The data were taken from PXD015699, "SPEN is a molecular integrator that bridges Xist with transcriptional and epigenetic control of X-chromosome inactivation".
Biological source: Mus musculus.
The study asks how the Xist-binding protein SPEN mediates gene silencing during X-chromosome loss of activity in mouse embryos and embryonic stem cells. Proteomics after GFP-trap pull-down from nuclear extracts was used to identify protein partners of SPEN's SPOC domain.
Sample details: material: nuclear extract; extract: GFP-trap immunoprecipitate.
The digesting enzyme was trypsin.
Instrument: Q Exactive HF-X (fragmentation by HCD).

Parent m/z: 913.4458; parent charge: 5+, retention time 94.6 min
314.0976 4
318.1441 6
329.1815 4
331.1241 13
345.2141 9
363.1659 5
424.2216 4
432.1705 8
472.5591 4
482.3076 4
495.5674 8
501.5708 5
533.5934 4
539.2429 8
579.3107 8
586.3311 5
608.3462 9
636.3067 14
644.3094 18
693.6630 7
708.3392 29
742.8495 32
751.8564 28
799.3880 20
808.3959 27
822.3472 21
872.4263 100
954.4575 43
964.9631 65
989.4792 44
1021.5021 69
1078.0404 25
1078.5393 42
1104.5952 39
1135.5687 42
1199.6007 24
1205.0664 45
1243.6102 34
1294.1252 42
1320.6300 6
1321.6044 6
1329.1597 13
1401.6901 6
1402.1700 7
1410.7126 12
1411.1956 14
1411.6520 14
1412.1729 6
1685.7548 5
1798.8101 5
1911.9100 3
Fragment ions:
ion	m/z
internal IQS	329.1815
internal SQD	331.1241
y3	345.2141
internal QYA	363.1659
internal TSQD	432.1705
b12³⁺	472.5591
b13³⁺	501.5708
b9²⁺	539.2429
y5	579.3107
b16³⁺	636.3067
b11²⁺	644.3094
b18³⁺	693.6630
b12²⁺	708.3392
b13-H2O²⁺	742.8495
b13²⁺	751.8564
b14-H2O²⁺	799.3880
b14²⁺	808.3959
b6	822.3472
b15²⁺	872.4263
y16²⁺	964.9631
b17²⁺	989.4792
y17²⁺	1021.5021
y18²⁺	1078.0404
y18²⁺ 13C	1078.5393
y19²⁺	1135.5687
y20²⁺	1199.6007
b21²⁺	1205.0664
y23-NH3²⁺	1320.6300
y23²⁺	1329.1597
y24-H2O²⁺	1401.6901
y24-NH3²⁺	1402.1700
y16-NH3	1911.9100
Interpretation: SDRYYHGPTPIQSLQYATSQDIINSFQSIRQEMEAYTPK
Estimated probability: 90%
Alternatives: nothing close
Formula: C201H304N54O66S
Calculated monoisotopic mass: 4562.1812 Da
Mass error: +2.5 ppm
Bond coverage: 17 of 38
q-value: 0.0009
Observed mass: 4562.193 Da
Order taken from the database: S1-H6, G7-T9, P10-I11, N24-E34, A35-Y36, T37-K39